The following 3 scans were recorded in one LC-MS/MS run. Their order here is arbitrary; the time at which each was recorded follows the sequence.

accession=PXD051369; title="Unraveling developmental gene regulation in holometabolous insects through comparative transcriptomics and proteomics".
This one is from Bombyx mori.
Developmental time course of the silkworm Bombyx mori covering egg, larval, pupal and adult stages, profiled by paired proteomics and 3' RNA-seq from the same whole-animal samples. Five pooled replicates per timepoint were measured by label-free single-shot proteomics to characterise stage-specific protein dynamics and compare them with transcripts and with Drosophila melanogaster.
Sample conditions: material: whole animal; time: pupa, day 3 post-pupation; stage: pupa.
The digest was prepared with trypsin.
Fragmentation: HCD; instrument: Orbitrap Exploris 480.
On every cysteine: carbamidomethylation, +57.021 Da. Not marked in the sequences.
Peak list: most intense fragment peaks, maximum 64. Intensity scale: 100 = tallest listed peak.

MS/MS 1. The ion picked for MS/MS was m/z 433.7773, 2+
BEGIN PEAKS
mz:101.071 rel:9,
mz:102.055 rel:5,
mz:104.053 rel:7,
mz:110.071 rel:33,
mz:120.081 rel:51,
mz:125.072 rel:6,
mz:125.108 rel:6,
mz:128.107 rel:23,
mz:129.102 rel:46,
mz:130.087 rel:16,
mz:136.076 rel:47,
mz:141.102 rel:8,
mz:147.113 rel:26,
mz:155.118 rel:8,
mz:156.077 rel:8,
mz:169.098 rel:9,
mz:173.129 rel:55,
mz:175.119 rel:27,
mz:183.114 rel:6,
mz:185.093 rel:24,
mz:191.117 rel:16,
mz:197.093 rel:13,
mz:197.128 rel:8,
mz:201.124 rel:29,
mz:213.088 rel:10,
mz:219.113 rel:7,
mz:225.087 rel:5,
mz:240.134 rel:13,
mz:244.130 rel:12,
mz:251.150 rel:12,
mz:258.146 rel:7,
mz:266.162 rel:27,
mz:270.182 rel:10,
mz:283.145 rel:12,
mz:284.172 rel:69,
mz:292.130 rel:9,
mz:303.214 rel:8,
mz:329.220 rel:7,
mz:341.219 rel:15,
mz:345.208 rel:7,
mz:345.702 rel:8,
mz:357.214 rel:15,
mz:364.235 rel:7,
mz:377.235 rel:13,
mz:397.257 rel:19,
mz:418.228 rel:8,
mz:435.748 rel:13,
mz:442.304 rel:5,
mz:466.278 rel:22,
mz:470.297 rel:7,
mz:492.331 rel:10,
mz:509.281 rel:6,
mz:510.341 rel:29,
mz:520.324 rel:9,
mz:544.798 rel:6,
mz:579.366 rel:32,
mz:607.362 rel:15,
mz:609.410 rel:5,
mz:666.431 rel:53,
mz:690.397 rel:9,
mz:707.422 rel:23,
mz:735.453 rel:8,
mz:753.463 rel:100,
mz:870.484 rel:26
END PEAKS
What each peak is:
| m/z | ion |
|---|---|
| 110.071 | Imm-H |
| 129.102 | y1-H2O |
| 130.087 | y1-NH3 |
| 147.113 | y1 |
| 173.129 | a2 |
| 183.114 | b2-H2O |
| 201.124 | b2 |
| 240.134 | b3-H2O |
| 244.130 | int(SGV) |
| 251.150 | int(LH) |
| 258.146 | b3 |
| 266.162 | y2-H2O |
| 270.182 | int(GVL) |
| 284.172 | y2 |
| 329.220 | a4 |
| 357.214 | b4 |
| 364.235 | int(LLH) |
| 377.235 | y7++ |
| 397.257 | y3 |
| 442.304 | a5 |
| 470.297 | b5 |
| 492.331 | y4-H2O |
| 510.341 | y4 |
| 609.410 | y5 |
| 666.431 | y6 |
| 735.453 | y7-H2O |
| 753.463 | y7 |
Sequence: LSGVLLHK
ID confidence: very high, 99%
Recorded at 70.5 min

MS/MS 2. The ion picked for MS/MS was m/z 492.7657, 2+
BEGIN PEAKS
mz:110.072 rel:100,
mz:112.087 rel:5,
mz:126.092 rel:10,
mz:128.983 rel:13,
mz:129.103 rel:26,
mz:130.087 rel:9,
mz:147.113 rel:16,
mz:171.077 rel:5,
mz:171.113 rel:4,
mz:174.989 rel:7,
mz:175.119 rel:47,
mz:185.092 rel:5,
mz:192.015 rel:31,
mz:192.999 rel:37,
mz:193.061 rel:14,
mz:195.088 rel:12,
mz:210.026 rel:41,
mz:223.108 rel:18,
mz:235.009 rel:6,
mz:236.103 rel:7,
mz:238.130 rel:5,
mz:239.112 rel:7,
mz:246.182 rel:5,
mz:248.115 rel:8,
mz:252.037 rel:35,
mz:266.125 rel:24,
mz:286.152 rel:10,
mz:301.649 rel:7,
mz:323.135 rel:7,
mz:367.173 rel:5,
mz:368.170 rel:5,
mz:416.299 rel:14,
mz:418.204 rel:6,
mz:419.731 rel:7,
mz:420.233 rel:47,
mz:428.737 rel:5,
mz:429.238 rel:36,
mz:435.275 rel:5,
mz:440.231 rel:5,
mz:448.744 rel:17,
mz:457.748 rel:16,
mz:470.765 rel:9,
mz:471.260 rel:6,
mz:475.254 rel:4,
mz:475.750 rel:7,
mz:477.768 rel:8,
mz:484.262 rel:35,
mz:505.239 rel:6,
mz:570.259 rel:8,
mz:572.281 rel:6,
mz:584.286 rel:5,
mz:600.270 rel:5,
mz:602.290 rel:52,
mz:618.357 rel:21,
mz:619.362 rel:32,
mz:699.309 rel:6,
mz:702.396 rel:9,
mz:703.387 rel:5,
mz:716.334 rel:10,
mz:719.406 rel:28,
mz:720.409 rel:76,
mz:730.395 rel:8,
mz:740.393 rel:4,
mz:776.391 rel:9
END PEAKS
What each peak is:
| m/z | ion |
|---|---|
| 110.072 | Imm-H |
| 112.087 | Imm-R-NH3 |
| 175.119 | y1 |
| 238.130 | a3 |
| 248.115 | b3-H2O |
| 266.125 | b3 |
| 367.173 | b4 |
| 416.299 | y3 |
| 419.731 | y7-H2O++ |
| 428.737 | y7++ |
| 618.357 | y5 |
| 719.406 | y6 |
Sequence: AGHTSDLKR
ID confidence: very high, 98%
Recorded at 24.4 min

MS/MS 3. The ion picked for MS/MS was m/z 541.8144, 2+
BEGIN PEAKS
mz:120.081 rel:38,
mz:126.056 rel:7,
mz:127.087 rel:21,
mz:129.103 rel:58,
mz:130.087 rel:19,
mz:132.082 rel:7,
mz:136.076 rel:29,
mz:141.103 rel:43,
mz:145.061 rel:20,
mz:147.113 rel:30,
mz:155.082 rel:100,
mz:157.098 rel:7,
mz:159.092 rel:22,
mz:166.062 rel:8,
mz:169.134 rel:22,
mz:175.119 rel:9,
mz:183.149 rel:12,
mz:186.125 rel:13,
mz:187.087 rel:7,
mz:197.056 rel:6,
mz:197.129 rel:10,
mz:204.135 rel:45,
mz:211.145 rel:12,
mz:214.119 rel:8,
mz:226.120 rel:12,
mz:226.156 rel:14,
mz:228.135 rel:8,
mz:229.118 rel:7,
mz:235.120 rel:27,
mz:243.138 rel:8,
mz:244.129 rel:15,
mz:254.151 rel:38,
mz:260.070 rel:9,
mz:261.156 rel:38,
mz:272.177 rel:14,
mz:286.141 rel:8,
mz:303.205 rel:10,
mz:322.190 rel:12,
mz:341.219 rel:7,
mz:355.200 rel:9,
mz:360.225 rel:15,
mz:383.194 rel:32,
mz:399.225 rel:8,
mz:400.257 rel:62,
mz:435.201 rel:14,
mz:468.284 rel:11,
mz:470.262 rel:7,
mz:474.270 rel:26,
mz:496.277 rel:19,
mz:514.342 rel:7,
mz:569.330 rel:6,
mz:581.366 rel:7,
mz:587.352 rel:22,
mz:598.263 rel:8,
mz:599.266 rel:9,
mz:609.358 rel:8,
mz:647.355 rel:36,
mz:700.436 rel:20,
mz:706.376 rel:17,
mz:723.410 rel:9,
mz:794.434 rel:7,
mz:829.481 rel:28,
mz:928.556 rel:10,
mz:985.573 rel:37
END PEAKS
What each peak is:
| m/z | ion |
|---|---|
| 127.087 | a2 |
| 129.103 | y1-H2O |
| 130.087 | y1-NH3 |
| 147.113 | y1 |
| 155.082 | b2 |
| 157.098 | int(GV) |
| 186.125 | int(NV-CO) |
| 214.119 | int(NV) |
| 226.156 | a3 |
| 228.135 | int(LN) |
| 229.118 | int(VE) |
| 244.129 | y2-NH3 |
| 254.151 | b3 |
| 261.156 | y2 |
| 286.141 | int(GVE) |
| 341.219 | int(LLN) |
| 355.200 | a4 |
| 360.225 | y3 |
| 383.194 | b4 |
| 399.225 | int(GVEL) |
| 468.284 | a5 |
| 470.262 | int(ELLN) |
| 474.270 | y4 |
| 496.277 | b5 |
| 581.366 | a6 |
| 587.352 | y5 |
| 609.358 | b6 |
| 700.436 | y6 |
| 706.376 | b7-NH3 |
| 723.410 | b7 |
| 829.481 | y7 |
| 928.556 | y8 |
| 985.573 | y9 |
Sequence: PGVELLNVNK
ID confidence: very high, 99%
Recorded at 92.4 min